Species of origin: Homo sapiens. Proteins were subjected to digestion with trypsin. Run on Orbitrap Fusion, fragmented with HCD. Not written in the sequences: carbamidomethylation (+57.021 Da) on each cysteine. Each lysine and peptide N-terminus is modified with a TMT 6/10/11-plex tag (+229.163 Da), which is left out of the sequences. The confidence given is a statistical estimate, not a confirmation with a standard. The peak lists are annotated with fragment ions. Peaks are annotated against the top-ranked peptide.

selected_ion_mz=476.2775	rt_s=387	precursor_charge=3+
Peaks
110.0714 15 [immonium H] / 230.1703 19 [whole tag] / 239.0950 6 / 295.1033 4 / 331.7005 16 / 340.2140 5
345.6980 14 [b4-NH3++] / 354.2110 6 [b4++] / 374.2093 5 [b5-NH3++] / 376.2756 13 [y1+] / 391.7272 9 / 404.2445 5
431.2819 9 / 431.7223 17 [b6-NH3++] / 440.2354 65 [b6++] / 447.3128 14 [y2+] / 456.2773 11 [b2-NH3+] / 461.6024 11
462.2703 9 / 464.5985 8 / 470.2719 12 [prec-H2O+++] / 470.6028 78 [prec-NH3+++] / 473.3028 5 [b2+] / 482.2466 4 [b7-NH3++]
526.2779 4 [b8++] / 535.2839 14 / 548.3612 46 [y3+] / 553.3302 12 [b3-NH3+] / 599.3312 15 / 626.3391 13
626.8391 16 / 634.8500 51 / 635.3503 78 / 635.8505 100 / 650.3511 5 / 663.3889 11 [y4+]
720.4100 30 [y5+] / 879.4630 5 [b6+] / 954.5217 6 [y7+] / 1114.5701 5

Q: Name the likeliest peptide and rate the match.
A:
- SRPHGDTAK (confidence 99%)

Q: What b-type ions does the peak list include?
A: b2, b4, b6 and b8.

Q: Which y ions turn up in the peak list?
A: y1, y2, y3, y4, y5 and y7.